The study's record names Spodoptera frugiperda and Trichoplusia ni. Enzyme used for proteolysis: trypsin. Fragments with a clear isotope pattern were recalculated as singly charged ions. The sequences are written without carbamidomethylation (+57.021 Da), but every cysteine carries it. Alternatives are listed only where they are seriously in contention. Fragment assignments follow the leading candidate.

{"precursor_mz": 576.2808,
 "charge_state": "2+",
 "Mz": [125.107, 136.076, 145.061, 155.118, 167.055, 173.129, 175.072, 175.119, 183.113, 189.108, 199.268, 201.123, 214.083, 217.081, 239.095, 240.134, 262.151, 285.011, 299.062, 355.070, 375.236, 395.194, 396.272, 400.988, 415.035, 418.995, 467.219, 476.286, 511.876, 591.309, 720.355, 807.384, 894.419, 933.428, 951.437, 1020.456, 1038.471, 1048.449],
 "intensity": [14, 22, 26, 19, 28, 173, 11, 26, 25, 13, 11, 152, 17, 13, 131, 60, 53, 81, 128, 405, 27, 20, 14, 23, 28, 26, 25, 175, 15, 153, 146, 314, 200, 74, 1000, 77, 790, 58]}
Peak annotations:
- 175.119: y1 +R
- 262.151: y2 +S
- 375.236: y3 +L
- 476.286: y4 +T
- 591.309: y5 +D
- 720.355: y6 +E
- 807.384: y7 +S
- 894.419: y8 +S
- 951.437: y9 +G
- 1038.471: y10 +S
- 201.123: b2 +LS
- 395.194: y7-H2O^2+
- 933.428: y9-H2O
- 467.219: y9-H2O^2+
- 1020.456: y10-H2O
- 183.113: b2-H2O
- 240.134: b3-H2O
- 173.129: a2
- 145.061: internal SG
- 175.072: internal SS
- 217.081: internal SE
Ranked matches:
1. LSGSSEDTLSR [0.99]
Mods: none
Precursor mass error: +0.4 ppm
Explained intensity: 77%
Backbone bonds with an ion: 10 of 10
Measured neutral mass: 1150.547 Da